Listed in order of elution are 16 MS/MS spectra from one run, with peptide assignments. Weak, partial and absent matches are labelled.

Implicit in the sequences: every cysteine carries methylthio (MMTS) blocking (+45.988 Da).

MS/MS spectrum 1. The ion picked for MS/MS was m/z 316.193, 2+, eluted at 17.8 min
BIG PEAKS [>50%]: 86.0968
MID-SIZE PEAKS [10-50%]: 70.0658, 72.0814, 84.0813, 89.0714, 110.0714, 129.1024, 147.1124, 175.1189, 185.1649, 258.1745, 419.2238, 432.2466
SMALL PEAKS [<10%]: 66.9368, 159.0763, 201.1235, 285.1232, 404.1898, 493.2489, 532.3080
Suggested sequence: unknown
Measured neutral mass: 630.371 Da

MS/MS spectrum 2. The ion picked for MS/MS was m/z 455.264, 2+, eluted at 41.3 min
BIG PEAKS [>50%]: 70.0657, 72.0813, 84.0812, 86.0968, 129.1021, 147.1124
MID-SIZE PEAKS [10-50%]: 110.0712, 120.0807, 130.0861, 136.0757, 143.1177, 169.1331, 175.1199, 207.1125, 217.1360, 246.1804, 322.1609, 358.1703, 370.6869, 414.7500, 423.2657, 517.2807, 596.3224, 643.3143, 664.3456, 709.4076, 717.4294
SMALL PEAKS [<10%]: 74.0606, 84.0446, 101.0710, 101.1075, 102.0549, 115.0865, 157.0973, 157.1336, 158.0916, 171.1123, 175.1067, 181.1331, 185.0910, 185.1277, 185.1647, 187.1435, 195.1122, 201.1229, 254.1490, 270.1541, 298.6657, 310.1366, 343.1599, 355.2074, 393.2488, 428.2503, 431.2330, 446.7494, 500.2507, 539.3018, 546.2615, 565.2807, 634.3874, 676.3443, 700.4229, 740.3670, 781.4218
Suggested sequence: no confident match
Measured neutral mass: 908.513 Da

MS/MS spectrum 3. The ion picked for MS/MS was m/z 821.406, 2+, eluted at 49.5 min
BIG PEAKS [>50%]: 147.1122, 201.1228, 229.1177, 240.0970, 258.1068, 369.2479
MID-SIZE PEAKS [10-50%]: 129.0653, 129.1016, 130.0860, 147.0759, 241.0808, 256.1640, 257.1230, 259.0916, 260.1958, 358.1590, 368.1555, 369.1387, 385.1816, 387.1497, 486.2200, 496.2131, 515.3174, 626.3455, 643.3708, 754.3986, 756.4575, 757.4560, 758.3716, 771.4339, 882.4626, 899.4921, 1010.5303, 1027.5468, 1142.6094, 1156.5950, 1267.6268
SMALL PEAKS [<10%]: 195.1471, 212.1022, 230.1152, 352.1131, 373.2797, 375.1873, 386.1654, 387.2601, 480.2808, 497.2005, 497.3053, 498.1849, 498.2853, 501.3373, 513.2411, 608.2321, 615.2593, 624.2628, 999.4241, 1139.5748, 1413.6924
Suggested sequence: no peptide assigned
Measured neutral mass: 1640.797 Da

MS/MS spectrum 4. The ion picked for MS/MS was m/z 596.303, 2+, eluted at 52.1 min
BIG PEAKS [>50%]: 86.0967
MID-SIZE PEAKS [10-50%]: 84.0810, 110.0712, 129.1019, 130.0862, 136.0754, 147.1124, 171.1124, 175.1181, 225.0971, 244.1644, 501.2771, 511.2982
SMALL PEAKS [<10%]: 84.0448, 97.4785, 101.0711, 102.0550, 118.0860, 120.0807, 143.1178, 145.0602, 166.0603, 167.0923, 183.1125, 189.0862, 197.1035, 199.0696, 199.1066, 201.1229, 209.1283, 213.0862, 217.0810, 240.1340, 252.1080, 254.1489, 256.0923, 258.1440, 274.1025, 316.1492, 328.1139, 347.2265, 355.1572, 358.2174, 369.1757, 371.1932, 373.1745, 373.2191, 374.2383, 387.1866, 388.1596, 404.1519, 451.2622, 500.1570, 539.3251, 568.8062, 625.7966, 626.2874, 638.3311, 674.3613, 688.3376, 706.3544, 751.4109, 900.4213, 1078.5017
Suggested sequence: no confident match
Measured neutral mass: 1190.591 Da

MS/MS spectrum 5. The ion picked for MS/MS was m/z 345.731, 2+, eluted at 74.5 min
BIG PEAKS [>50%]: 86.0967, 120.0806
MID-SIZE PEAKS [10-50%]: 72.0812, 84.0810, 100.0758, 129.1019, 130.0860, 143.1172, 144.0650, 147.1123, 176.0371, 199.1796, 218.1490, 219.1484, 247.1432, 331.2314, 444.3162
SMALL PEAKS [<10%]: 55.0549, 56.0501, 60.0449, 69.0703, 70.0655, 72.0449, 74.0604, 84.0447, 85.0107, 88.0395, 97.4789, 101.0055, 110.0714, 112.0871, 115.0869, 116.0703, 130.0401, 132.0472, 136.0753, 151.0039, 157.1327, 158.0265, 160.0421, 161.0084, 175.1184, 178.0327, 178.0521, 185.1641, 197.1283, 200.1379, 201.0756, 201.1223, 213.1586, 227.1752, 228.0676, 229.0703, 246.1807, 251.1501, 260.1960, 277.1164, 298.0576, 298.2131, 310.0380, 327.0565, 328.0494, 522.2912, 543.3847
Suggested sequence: no reliable match
Measured neutral mass: 689.447 Da

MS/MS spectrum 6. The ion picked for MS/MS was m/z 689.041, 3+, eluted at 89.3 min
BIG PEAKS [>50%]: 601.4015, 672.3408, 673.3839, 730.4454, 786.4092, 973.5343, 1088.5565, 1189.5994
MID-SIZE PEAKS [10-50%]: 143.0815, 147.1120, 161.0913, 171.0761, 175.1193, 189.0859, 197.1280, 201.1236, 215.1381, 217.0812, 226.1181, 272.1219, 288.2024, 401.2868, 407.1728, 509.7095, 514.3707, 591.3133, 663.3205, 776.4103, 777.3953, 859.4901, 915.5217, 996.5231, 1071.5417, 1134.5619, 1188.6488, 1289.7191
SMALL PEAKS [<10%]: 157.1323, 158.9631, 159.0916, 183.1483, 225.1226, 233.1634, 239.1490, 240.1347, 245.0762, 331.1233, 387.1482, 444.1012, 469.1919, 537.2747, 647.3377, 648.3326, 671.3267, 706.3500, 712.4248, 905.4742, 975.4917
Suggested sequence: KQYGWLTSSVNKPTSLGAK
Confidence in the match: high, 90%
Calculated mass: 2064.1004 Da; Cleavages seen: 6 of 18; Taxon: Saccharomyces cerevisiae; Measured neutral mass: 2064.101 Da
Annotation:
- y1+, 147.11
- imm(W), 159.09
- y2-NH3+, 201.12
- b2-H2O+, 239.15
- b2-NH3+, 240.13
- b5+, 663.32
- y7+, 673.38
- b6+, 776.41
- y9+, 915.52
- y12+, 1188.65

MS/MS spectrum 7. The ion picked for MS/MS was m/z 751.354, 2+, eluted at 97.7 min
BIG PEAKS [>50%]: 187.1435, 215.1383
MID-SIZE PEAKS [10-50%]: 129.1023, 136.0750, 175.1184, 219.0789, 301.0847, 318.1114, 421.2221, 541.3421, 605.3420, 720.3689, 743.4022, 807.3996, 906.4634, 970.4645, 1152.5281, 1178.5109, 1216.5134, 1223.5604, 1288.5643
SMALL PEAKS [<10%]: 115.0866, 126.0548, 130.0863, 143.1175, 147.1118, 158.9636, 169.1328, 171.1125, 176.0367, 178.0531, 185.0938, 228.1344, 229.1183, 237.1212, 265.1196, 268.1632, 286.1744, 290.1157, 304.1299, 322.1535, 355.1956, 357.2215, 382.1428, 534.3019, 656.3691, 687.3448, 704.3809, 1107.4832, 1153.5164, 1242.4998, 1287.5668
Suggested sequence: no confident match
Measured neutral mass: 1500.693 Da

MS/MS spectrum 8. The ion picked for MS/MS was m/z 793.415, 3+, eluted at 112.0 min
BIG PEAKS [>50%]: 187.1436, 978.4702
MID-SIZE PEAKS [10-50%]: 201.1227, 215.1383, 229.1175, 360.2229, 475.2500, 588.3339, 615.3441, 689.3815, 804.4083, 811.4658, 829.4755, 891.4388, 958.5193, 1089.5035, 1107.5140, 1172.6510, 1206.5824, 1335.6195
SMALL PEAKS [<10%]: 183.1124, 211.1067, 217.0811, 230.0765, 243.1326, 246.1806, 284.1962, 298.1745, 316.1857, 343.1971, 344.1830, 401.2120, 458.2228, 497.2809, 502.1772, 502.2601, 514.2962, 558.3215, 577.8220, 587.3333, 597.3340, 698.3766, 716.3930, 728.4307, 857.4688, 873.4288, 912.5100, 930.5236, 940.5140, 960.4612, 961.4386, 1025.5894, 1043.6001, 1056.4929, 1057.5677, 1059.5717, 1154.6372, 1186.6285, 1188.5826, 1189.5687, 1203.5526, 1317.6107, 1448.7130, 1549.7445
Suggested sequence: no reliable match
Measured neutral mass: 2377.223 Da

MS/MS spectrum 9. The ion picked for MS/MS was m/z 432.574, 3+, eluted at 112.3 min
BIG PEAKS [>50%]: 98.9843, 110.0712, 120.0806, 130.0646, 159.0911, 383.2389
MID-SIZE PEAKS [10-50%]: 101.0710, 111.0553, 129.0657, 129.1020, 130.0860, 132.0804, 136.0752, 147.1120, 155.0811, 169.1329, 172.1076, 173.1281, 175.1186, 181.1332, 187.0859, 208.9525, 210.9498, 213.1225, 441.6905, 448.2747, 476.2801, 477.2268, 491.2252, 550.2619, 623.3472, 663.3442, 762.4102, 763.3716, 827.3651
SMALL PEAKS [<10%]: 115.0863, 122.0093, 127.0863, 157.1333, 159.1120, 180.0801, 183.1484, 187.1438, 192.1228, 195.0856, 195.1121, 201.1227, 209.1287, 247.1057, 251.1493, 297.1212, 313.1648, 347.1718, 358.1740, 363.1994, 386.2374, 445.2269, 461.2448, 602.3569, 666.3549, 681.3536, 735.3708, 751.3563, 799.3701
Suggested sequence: KGTVLCSLSLTK
Confidence in the match: low, 55%
Measured neutral mass: 1294.700 Da
Annotation:
- y1-H2O+, 129.10
- y1-NH3+, 130.09
- y1+, 147.11
- b4+, 386.24
- y4+, 448.27

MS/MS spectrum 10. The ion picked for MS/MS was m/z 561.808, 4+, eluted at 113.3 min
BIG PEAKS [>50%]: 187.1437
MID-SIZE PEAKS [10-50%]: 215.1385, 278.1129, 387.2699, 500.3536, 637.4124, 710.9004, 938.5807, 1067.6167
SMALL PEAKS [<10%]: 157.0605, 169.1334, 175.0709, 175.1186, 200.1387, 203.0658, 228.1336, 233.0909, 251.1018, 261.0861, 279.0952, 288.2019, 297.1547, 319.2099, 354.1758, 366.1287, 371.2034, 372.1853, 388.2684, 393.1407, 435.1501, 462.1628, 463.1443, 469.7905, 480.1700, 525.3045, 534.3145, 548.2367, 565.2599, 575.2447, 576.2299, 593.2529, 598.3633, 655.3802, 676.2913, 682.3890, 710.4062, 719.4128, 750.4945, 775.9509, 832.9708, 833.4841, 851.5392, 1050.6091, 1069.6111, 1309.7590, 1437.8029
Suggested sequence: not identified
Measured neutral mass: 2243.203 Da

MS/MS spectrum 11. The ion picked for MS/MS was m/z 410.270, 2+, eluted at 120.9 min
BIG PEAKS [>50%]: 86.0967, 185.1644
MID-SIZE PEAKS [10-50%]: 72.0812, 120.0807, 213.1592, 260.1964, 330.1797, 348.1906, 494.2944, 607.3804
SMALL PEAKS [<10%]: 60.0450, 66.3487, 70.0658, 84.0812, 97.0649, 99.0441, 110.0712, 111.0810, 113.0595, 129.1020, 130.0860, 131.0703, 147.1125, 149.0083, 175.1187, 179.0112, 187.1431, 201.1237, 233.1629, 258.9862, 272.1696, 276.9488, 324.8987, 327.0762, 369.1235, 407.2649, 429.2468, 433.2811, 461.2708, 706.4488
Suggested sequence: LVLSFIK
Confidence in the match: high, 95%
Calculated mass: 818.5266 Da; Cleavages seen: 6 of 6; Taxon: Saccharomyces cerevisiae; Measured neutral mass: 818.525 Da
Annotation:
- imm(S), 60.05
- imm(V), 72.08
- imm(K-NH3), 84.08
- imm(L/I), 86.10
- imm(F), 120.08
- y1-H2O+, 129.10
- y1-NH3+, 130.09
- y1+, 147.11
- a2+, 185.16
- internal LS, 201.12
- b2+, 213.16
- y2+, 260.20
- internal LSF-H2O, 330.18
- internal LSF, 348.19
- y3+, 407.26
- y4+, 494.29
- y5+, 607.38
- y6+, 706.45

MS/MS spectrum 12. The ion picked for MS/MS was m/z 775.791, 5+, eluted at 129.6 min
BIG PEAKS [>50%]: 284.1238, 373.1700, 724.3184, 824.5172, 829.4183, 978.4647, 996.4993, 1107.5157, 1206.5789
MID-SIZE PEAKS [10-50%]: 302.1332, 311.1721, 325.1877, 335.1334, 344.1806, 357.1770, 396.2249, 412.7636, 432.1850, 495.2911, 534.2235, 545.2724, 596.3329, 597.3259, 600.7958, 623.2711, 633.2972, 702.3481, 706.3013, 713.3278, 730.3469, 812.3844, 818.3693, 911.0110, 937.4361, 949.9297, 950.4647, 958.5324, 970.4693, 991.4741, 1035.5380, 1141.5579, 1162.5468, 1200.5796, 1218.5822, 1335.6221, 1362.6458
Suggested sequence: unassigned
Measured neutral mass: 3873.919 Da

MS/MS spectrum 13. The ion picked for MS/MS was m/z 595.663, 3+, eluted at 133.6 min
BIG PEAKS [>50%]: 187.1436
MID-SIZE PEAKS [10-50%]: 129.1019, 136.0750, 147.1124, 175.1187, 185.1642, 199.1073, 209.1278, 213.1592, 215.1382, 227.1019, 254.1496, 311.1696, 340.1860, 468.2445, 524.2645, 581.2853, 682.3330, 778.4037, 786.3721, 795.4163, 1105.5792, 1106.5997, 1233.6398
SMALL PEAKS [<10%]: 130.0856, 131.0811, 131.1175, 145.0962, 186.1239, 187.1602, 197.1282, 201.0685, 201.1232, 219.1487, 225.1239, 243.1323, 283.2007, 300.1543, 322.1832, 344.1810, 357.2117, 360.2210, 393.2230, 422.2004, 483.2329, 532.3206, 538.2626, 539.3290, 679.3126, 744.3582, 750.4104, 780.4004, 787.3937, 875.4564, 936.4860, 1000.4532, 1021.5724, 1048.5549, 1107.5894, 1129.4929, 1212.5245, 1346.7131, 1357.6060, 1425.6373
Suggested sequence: no confident match
Measured neutral mass: 1783.967 Da

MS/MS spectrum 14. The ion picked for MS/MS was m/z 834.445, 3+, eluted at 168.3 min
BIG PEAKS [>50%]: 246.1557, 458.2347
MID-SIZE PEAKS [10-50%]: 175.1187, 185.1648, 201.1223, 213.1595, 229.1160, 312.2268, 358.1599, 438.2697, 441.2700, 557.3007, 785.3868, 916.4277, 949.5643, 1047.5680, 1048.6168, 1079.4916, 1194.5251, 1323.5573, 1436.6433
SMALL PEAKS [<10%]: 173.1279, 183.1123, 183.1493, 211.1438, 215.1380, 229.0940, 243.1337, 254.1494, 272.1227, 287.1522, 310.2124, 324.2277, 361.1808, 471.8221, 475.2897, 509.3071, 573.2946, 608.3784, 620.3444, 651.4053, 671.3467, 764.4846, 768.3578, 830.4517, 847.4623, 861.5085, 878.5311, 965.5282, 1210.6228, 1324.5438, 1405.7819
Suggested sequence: unassigned
Measured neutral mass: 2500.313 Da

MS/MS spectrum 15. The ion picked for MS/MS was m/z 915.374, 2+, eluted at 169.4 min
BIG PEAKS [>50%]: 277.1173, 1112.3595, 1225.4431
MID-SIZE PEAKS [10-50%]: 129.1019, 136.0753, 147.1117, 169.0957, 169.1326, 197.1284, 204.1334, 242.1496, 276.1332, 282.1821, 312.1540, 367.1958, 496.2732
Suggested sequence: GAFESIISCCSSWYGK
Confidence in the match: high, 90%
Calculated mass: 1828.7293 Da; Cleavages seen: 6 of 15; Measured neutral mass: 1828.733 Da
Annotation:
- y1-H2O+, 129.10
- imm(Y), 136.08
- y1+, 147.11
- y2+, 204.13
- b3+, 276.13
- internal FE, 277.12
- y3+, 367.20
- y9+, 1112.36
- y10+, 1225.44

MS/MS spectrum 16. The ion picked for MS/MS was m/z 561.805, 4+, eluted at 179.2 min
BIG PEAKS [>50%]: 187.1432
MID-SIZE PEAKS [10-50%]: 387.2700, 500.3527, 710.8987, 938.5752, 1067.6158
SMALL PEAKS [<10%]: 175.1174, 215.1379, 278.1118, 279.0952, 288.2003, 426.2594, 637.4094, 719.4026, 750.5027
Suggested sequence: unknown
Measured neutral mass: 2243.191 Da

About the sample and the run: The biological material was derived from Saccharomyces cerevisiae. Digestion protease: trypsin. Spectra from Q Exactive.